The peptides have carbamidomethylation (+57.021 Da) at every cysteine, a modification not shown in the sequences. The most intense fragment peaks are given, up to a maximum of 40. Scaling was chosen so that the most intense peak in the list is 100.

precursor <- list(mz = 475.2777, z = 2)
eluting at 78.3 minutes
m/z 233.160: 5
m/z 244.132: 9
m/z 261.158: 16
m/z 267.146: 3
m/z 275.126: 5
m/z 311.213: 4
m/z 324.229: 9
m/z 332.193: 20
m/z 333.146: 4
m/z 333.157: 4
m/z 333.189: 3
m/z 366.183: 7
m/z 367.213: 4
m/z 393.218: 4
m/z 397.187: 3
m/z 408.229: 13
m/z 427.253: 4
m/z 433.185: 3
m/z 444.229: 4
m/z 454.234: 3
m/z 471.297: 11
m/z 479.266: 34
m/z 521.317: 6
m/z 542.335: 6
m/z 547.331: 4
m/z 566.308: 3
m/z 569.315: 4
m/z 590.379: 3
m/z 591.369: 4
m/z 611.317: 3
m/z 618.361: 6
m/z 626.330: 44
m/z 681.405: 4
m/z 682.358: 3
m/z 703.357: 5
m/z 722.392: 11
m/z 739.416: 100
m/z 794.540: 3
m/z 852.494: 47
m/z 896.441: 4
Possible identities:
- PILFFANK 0.99
PTMs: none
Elemental formula: C48H72N10O10
Precursor error: -2.6 ppm
Matched intensity: 78%
Bond coverage: 6 of 7
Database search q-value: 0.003
Peptide ends: one end was not made by the enzyme
Order not shown by the fragments: N7-K8
Peak labels:
ion	m/z
y2-17	244.132
y2	261.158
b3	324.229
y3	332.193
int FAN	333.157
int FFA	366.183
int LFF	408.229
b4	471.297
y4	479.266
int ILFF	521.317
b5	618.361
y5	626.330
y6-17	722.392
y6	739.416
y7	852.494

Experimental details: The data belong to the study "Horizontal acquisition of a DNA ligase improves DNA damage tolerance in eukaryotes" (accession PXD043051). The material is from Adineta vaga. Sample conditions: material: whole animal soluble protein extract. Proteins were proteolysed with trypsin. Mass spectrometer: timsTOF Pro.